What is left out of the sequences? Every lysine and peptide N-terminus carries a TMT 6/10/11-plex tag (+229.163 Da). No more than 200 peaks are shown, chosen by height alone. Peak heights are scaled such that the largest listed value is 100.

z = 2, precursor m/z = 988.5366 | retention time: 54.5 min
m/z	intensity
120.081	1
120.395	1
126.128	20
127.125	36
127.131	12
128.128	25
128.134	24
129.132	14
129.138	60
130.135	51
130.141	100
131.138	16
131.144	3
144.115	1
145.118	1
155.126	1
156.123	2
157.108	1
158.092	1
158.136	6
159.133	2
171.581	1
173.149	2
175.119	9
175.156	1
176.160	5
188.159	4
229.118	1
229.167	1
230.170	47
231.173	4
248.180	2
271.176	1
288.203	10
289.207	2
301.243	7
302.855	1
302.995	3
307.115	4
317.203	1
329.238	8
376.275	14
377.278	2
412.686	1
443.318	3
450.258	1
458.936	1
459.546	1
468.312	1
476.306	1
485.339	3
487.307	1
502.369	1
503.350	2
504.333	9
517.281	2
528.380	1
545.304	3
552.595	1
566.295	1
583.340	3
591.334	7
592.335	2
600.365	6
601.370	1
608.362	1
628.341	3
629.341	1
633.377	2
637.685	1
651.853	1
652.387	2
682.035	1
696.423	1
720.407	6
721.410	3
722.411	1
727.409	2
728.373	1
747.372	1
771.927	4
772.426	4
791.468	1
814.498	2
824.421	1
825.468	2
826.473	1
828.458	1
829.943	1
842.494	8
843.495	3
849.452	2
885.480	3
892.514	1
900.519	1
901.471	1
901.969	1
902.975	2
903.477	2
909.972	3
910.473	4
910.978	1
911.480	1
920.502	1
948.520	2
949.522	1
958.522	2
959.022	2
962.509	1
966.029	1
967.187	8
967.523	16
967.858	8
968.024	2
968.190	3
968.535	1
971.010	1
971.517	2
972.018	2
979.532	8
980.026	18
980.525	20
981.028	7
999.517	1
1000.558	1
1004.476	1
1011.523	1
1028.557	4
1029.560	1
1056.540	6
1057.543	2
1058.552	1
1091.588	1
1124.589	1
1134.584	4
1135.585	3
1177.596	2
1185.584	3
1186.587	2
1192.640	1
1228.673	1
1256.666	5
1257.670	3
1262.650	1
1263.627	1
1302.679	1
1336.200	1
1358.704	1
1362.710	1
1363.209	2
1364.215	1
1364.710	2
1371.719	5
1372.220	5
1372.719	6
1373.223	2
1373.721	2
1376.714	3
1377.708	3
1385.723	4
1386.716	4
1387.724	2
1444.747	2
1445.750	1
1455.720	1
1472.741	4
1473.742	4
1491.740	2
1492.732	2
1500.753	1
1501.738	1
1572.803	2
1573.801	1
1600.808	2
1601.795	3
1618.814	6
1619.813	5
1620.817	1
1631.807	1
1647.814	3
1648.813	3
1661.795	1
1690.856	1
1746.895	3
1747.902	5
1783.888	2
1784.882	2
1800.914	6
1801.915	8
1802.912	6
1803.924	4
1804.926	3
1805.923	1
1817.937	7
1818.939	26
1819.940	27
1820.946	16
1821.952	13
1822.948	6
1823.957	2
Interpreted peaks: y1 at 376.275 | y2 at 504.333 | y3 at 633.377 | y4 at 720.407 | y5 at 849.452 | y6 at 948.520 | y8 at 1134.584 | y9 at 1263.627 | y10 at 1376.714 | y11 at 1491.740 | y12(2+) at 824.421 | b1 at 329.238 | b2 at 485.339 | b3 at 600.365 | b5 at 842.494 | b6(2+) at 450.258 | b7 at 1028.557 | b9 at 1256.666 | b11 at 1472.741 | b12 at 1600.808 | y2-NH3 at 487.307 | y10-H2O at 1358.704 | b2-NH3 at 468.312 | b3-NH3 at 583.340 | b4-NH3 at 696.423 | b5-NH3 at 825.468 | b7-NH3 at 1011.523 | b11-NH3 at 1455.720 | a1 at 301.243 | a5 at 814.498 | a7 at 1000.558 | a9 at 1228.673 | a11 at 1444.747 | a12 at 1572.803 | precursor-H2O(2+) at 979.532 | precursor-NH3(2+) at 980.026 | whole tag at 230.170 | reporter at 126.128 | reporter at 127.125 | reporter at 127.131 | reporter at 128.128 | reporter at 128.134 | reporter at 129.132 | reporter at 129.138 | reporter at 130.135 | reporter at 130.141 | reporter at 131.138 | reporter at 131.144 | whole tag isotope at 231.173 | y1 isotope at 377.278 | b3 isotope at 601.370 | y4 isotope at 721.410 | y4 2nd isotope at 722.411 | b5-NH3 isotope at 826.473 | b5 isotope at 843.495 | y6 isotope at 949.522 | precursor-NH3(2+) isotope at 980.525 | precursor-NH3(2+) 2nd isotope at 981.028 | b7 isotope at 1029.560 | y8 isotope at 1135.585 | b9 isotope at 1257.670 | y10 isotope at 1377.708 | a11 isotope at 1445.750 | b11 isotope at 1473.742 | y11 isotope at 1492.732 | a12 isotope at 1573.801
Suggested sequence: VRDLEGEVESEQK (very high)
Modified residues: only the fixed ones; Formula: C78[13C]8H144N20[15N]2O30; Theoretical neutral mass: 1975.0628 Da; Precursor error: -2.1 ppm; Matched intensity: 60%; Cleavages seen: 12 of 12; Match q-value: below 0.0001; Measured neutral mass: 1975.059 Da; Residues whose order the peaks leave open: none

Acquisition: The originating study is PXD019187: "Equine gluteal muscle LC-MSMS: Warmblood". The specimen is from Equus caballus. Experimental condition: strain: Warmblood; material: gluteus medius muscle; mixed groups: myofibrillar myopathy and control horses in one TMT10 set; extract: RIPA buffer protein extract, tryptic peptides. The protease here was trypsin. Acquisition was done on Q Exactive HF.